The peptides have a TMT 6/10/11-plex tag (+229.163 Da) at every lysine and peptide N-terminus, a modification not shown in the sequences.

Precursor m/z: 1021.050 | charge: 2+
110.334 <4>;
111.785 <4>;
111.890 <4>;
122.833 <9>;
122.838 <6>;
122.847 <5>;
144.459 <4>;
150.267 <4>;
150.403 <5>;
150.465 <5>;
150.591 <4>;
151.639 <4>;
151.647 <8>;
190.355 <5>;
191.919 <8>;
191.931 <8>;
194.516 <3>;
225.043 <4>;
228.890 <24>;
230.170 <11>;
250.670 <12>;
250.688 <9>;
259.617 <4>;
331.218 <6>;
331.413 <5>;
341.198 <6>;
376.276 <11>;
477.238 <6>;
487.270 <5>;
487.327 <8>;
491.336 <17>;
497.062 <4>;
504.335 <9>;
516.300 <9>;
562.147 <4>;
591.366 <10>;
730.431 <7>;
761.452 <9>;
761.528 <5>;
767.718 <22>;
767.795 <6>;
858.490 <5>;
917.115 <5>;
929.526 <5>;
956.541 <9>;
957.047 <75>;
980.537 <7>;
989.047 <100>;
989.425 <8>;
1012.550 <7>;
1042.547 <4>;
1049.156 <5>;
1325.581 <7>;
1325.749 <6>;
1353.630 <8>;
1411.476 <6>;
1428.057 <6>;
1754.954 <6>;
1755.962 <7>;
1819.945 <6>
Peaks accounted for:
989.047 → parent-CH4SO 2+
230.170 → tag ion
376.276 → y1
591.366 → y4
516.300 → b3
504.335 → y3
730.431 → b5
331.218 → b1
929.526 → b7
858.490 → b6
Likeliest peptide: TGQITQAM[Oxidation]QM[Oxidation]VSGAK, 0.90
Modifications: oxidation on M8 and oxidation on M10
Elemental formula: C79[13C]8H151N21[15N]2O28S2
Monoisotopic mass: 2040.0749 Da
Intensity explained: 30%
Bonds covered: 8 of 14
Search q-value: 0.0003
Source protein: ATP synthase gamma chain (atpG, A0AAX0K471)
Position in protein: 18-32
Taxon: Lacticaseibacillus rhamnosus
Observed mass: 2040.085 Da
Order not shown by the fragments: G2-Q3, I4-T5, M8-V11, G13-A14

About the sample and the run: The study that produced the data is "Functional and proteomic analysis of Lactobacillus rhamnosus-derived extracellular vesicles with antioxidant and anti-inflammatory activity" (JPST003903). In terms of species, the sample is from Lacticaseibacillus rhamnosus. The proteins were cleaved with trypsin. The method of fragmentation was HCD.